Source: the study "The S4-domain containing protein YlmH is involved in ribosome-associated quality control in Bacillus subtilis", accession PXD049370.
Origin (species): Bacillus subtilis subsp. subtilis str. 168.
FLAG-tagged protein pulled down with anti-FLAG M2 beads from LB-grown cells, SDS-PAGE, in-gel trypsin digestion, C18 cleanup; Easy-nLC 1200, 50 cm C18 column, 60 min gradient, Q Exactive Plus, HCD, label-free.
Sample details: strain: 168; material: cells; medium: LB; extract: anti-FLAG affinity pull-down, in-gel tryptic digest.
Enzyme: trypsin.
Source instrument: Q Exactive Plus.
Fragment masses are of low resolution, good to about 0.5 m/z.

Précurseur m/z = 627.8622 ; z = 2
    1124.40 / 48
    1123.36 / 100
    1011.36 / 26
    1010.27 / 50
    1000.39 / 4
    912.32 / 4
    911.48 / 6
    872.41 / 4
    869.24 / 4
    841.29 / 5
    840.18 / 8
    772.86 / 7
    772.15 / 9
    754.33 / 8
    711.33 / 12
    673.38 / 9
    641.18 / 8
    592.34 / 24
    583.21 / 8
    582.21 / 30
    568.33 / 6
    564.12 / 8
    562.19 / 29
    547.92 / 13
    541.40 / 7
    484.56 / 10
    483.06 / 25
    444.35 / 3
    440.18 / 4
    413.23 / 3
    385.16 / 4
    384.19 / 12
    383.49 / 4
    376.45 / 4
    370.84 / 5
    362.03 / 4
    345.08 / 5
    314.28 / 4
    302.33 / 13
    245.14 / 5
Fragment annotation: y2 +II = 245.14, y6 = 673.38, y7 +V = 772.15, y9 +EV = 1000.39, b3 +[Acetyl]-LVE = 384.19, b4 +V = 483.06, b5 +V = 582.21, b6 +E = 711.33, b7 +E = 840.18, b8 +A = 911.48, b9 +V = 1010.27, b10 +I = 1123.36, y7-H2O = 754.33, b5-H2O = 564.12, b3 isotope = 385.16, b5 isotope = 583.21, b7 isotope = 841.29, b8 isotope = 912.32, b9 isotope = 1011.36, b10 isotope = 1124.40
Suggested sequence: [Acetyl]-LVEVVEEAVII
Match probability: 90%
Modifications: acetylation on the N-terminus | Calculated mass: 1253.7119 Da | Precursor error: -1.6 ppm | Protein: Small ribosomal subunit protein uS17 (rpsQ, P12874) | Protein positions: 77-87 | Measured neutral mass: 1253.710 Da